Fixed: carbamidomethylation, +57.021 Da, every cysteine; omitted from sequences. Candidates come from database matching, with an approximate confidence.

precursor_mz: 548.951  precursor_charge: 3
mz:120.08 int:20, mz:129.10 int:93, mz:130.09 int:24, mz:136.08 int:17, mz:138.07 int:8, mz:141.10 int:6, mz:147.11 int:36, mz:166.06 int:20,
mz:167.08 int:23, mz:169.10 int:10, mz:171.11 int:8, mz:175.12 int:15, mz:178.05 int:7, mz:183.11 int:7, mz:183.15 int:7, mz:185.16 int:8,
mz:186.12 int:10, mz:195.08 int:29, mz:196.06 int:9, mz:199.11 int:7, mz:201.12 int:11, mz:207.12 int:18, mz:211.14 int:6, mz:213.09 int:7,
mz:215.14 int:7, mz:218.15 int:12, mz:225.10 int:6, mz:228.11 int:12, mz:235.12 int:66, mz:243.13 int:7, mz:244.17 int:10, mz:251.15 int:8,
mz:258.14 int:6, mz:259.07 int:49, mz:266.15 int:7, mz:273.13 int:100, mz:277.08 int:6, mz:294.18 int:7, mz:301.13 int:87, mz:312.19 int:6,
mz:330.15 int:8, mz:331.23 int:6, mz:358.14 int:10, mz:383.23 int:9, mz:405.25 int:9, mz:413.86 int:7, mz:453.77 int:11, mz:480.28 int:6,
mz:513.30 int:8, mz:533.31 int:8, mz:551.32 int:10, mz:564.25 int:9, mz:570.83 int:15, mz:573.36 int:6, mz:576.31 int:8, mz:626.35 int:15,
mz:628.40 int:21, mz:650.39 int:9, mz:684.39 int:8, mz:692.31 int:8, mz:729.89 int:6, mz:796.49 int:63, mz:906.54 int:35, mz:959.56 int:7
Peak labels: 147.11: y(1) +K, 218.15: y(2) +A, 331.23: y(3) +L, 573.36: y(5) +IE, 405.25: y(7)++ +HV, 906.54: y(8) +P, 453.77: y(8)++, 570.83: y(10)++ +PH, 277.08: b(2) +EM(+15.99), 129.10: y(1)-H2O, 130.09: y(1)-NH3, 201.12: y(2)-NH3, 513.30: y(9)-H2O++, 626.35: y(11)-H2O++, 213.09: b(2)-CH4SO, 259.07: b(2)-H2O, 358.14: b(3)-H2O, 576.31: internal-PHVIE
Candidate: EM(+15.99)VEPHPHVIELAK
Posterior probability: 99%
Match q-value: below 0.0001
Organism: Aliivibrio salmonicida
Neutral mass: 1643.831 Da
Residues the ladder does not order: E1-M2, V3-E4, P5-H6, H8-V9, I10-E11

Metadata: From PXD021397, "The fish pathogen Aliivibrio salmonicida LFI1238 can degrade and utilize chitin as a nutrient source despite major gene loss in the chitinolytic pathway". Origin (species): Aliivibrio salmonicida LFI1238. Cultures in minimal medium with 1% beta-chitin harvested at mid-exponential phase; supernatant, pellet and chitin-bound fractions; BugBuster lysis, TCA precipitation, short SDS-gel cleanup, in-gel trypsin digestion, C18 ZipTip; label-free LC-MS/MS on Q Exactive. Recorded for this sample: strain: LFI1238; medium: minimal medium with 1% beta-chitin as sole carbon source; time: mid-exponential phase. Enzymatic digestion was performed using trypsin. Instrument and fragmentation method: Q Exactive, HCD.